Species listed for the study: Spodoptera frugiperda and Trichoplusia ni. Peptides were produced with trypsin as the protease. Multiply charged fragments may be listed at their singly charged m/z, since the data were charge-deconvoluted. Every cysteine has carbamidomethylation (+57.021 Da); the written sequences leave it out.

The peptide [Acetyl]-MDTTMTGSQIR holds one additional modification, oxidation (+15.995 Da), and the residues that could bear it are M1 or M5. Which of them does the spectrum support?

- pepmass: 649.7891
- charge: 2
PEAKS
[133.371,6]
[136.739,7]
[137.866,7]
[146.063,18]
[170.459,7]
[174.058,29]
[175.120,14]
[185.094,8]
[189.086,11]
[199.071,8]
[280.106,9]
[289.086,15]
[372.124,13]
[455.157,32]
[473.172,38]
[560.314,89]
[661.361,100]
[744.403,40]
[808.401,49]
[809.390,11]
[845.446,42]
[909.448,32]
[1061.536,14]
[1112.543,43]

Fits M5, not M1: b(1) at 174.058, y(7) at 808.401 and y(8) at 909.448. The site is M5, and the peptide is written [Acetyl]-MDTTM[Oxidation]TGSQIR.

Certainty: 99%
Labelled peaks:
146.063	a(1)
174.058	b(1)
175.120	y(1)
289.086	b(2)
372.124	b(3)-H2O
473.172	b(4)-H2O
560.314	y(5)
661.361	y(6)
744.403	y(7)-CH4SO
808.401	y(7)
845.446	y(8)-CH4SO
909.448	y(8)